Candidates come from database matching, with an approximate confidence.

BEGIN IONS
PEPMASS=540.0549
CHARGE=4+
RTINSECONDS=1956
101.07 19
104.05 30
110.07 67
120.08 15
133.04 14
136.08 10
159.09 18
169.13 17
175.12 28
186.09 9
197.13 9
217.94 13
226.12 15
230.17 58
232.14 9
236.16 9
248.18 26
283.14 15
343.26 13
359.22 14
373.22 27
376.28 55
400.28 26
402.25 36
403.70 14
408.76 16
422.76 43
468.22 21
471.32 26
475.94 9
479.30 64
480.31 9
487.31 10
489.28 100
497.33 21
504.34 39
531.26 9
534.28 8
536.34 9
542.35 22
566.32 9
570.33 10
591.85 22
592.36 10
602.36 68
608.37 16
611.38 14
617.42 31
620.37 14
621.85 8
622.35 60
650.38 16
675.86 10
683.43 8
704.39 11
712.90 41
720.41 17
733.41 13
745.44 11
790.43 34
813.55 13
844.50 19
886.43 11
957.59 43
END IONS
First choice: [TMT6plex]-IHQHVLPQGQGMLSGIGR
Confidence in the match: very strong, 99%
Modifications: a TMT 6/10/11-plex tag on the N-terminus; Elemental formula: C91[13C]4H158N29[15N]O25S; Calculated mass: 2156.1840 Da; Precursor error: +3.0 ppm; Residues whose order the peaks leave open: H2-Q3, P7-Q8, G15-I16
Interpreted peaks:
y1 +R	175.12
y2 +G	232.14
y4 +GI	402.25
y5 +S	489.28
y6 +L	602.36
y7 +M	733.41
y8 +G	790.43
b1 +[TMT6plex]-I	343.26
b3 +HQ	608.37
b4 +H	745.44
b4^2	373.22
b5 +V	844.50
b5^2	422.76
b6 +L	957.59
b6^2	479.30
b8^2 +PQ	591.85
b9^2 +G	620.37
b11^2 +QG	712.90
b11-NH3^2	704.39
int(QG)	186.09
int(PQ)	226.12
int(PQG)	283.14
int(PQGQG)	468.22
Q immonium	101.07
M immonium	104.05
H immonium	110.07
intact tag	230.17

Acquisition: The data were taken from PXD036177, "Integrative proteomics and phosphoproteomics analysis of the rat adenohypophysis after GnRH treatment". This sample is of Rattus norvegicus origin. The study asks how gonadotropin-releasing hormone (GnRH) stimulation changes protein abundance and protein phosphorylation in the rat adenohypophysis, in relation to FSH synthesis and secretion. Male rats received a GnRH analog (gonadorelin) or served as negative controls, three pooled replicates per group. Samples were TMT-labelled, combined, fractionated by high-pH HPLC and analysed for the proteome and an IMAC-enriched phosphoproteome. The sample: material: adenohypophysis; multiplexed conditions: negative control and GnRH (gonadorelin) treated. Peptides were produced with trypsin as the protease. The peptide ions were fragmented by HCD; the mass spectrometer was Q Exactive HF.